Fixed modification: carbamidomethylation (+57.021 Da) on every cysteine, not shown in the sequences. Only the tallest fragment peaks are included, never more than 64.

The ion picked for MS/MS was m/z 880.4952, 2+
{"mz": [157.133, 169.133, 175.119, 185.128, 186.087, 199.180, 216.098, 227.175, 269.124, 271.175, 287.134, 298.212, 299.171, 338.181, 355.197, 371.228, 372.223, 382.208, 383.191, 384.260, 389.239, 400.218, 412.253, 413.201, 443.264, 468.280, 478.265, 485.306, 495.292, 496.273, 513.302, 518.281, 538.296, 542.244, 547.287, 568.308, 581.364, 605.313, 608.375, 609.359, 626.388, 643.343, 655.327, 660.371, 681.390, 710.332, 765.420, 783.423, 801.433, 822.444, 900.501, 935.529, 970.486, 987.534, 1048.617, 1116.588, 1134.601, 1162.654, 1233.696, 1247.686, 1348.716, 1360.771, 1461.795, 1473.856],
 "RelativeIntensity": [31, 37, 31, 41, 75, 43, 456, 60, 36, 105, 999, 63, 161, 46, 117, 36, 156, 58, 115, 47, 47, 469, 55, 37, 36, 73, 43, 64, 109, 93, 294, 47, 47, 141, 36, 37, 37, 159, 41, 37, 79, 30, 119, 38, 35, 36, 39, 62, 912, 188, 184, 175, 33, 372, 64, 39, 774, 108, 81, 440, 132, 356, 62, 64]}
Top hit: GAGLLDANLLGNLTVYR (90%)
Modifications: none
Molecular formula: C78H130N22O24
Calculated mass: 1758.9628 Da
Explained intensity: 16%
Protein match: Proline--tRNA ligase (proS, B9LA07)
Residues: 373-389
Measured neutral mass: 1758.976 Da
Order taken from the database: G1-G3, N12-L13, T14-V15
Explained peaks: 175.119 y1; 338.181 y2; 538.296 y4; 765.420 y6; 822.444 y7; 935.529 y8; 1048.617 y9; 1162.654 y10; 1233.696 y11; 1348.716 y12; 1461.795 y13; 186.087 b3; 299.171 b4; 412.253 b5; 271.175 a4; 384.260 a5

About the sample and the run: The sample originates from Nautilia sp. PV-1. Sample conditions: strain: PV-1; material: cells; genome: NZ_CP026530. Digestion of the proteins employed trypsin. Analysis was carried out on Q Exactive HF.